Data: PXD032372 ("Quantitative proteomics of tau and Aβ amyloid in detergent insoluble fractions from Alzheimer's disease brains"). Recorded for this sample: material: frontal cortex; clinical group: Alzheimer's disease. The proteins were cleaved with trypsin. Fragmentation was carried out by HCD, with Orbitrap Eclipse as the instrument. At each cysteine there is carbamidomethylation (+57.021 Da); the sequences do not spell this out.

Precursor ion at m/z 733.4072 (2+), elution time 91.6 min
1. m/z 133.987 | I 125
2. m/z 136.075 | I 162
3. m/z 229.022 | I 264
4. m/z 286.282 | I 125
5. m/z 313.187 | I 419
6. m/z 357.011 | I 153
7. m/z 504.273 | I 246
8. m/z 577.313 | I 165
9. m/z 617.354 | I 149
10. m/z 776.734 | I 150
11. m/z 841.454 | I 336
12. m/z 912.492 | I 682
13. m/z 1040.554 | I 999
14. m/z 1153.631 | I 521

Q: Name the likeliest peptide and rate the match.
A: LAQIQASHITVER (very strong)

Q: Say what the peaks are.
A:
- 313.187: b3+
- 504.273: y4+
- 577.313: y10++
- 617.354: y5+
- 841.454: y7+
- 912.492: y8+
- 1040.554: y9+
- 1153.631: y10+

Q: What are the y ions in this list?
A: y4, y5, y7, y8, y9 and y10.

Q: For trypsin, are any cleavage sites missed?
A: There are none.

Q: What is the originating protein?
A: Neurofilament medium polypeptide (NEFM, P07197), residues 246 to 258.